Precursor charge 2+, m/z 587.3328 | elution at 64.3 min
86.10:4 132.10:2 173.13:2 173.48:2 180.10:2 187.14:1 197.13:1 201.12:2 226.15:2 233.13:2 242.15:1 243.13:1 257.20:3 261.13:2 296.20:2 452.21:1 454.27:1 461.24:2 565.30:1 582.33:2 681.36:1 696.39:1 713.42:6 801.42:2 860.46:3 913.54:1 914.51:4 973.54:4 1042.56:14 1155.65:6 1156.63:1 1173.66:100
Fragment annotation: y1+ (132.10); y6+ (713.42); y7+ (860.46); y8+ (973.54); b2+ (201.12); b4+ (461.24); b7+ (801.42); b8+ (914.51); b9+ (1042.56); y2-H2O+ (242.15); y2-NH3+ (243.13); y6-NH3+ (696.39); b3-H2O+ (296.20); a2+ (173.13); precursor+ (1173.66); internal-PKDI (454.27); internal-PKDIQ (582.33); imm. L/I (86.10)
Candidate peptides:
#1 VTIM(+15.99)PKDIQL, probability 0.99
PTMs: oxidation on M4
Molecular formula: C52H92N12O16S
Calculated monoisotopic mass: 1172.6475 Da
Mass error: +3.0 ppm
Bond coverage: 6 of 9
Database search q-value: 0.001
Precursor neutral mass: 1172.651 Da
Order not fixed by the main ion series: V1-T2, P5-D7

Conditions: The origin of the sample is Homo sapiens. Conditions of this sample: run type: fraction series; strain: SK-N-MC expressing HLA-A*02:01; material: cells; health: Ewing sarcoma; treatment: untreated; extract: HLA class I peptides (bb7.2 immunoprecipitation); fraction: 5. Peptides analyzed as is, no protease digest. The mass spectrometer was Orbitrap Fusion.